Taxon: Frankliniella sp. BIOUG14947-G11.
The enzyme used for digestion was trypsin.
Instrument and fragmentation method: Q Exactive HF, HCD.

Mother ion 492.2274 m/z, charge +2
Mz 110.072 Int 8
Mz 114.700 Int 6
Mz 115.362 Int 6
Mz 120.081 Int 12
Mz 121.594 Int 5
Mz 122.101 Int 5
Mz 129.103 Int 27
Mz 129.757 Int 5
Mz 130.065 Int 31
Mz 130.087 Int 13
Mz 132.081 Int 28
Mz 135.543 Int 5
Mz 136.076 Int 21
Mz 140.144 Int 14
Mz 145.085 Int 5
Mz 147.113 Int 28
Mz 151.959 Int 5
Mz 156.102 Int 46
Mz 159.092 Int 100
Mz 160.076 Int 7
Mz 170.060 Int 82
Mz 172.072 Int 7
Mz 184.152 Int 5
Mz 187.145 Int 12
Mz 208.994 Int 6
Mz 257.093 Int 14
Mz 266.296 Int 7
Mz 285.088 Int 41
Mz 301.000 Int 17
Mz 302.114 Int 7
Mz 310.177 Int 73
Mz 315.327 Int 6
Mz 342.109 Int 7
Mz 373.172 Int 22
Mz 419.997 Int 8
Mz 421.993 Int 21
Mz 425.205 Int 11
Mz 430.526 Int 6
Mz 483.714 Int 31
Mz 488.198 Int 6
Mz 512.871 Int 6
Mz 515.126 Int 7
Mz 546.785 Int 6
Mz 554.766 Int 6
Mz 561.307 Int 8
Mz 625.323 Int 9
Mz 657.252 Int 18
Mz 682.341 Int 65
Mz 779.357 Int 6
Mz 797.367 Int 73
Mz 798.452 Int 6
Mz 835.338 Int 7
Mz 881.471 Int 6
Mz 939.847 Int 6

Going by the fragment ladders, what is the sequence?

Precursor record: m/z 492.2274 | charge 2+ | neutral mass 982.440 Da.

y ladder (C-terminus first), start = water + proton (19.018):
y1 147.113: +128.095 = K
y2 310.177: +163.064 = Y
y3 425.205: +115.028 = D
y ion 625.323: +200.118 = maybe L/I + S, or T + V; order not shown
y ion 682.341: +57.018 = G
y ion 797.367: +115.026 = D
From the last y ion up to MH+: 186.08 = W

What the steps support is WDG{200.118}DYK; they leave the rest open.

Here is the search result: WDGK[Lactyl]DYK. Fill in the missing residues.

Gap 200.118 -> K[Lactyl] (200.116)
Its calculated mass is 982.440 Da, and the precursor gives 982.440.

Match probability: 90%
Labelled peaks:
- y1-H2O, 129.103
- y1-NH3, 130.087
- Y immonium, 136.076
- y1, 147.113
- W immonium, 159.092
- b2, 302.114
- y2, 310.177
- internal DGK[Lactyl], 373.172
- y3, 425.205
- precursor-NH3(2+), 483.714
- internal DGK[Lactyl]D, 488.198
- y4, 625.323
- b5-NH3, 657.252
- y5, 682.341
- y6-H2O, 779.357
- y6, 797.367